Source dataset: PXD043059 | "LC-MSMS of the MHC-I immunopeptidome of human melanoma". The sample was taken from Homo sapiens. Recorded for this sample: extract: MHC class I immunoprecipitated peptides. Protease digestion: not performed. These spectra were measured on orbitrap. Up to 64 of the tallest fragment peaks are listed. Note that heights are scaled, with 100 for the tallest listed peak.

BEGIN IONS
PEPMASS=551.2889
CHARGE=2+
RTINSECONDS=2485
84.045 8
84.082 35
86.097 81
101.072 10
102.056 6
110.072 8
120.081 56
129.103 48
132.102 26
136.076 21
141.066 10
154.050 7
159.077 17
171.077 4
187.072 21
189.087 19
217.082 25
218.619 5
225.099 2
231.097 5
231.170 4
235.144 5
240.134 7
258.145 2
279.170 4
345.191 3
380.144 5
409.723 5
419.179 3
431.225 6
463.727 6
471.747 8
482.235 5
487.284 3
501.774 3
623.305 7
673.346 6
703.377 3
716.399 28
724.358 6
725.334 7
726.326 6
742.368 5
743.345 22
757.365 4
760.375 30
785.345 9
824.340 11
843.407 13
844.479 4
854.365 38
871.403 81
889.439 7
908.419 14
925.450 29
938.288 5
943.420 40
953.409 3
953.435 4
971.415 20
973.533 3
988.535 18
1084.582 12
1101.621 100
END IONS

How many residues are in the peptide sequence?
A total of 9 residues.

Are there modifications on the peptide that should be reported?
The answer is no.

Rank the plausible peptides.
1) KESHFNQVI, 0.99

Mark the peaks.
- 132.102: y(1)
- 231.170: y(2)
- 258.145: b(2)
- 482.235: b(4)
- 743.345: b(6)
- 871.403: b(7)
- 240.134: b(2)-H2O
- 725.334: b(6)-H2O
- 726.326: b(6)-NH3
- 843.407: a(7)
- 84.045: imm E-H2O
- 84.082: imm K-NH3
- 86.097: imm L/I
- 101.072: imm Q
- 102.056: imm E
- 110.072: imm H
- 120.081: imm F

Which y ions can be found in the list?
y1 and y2.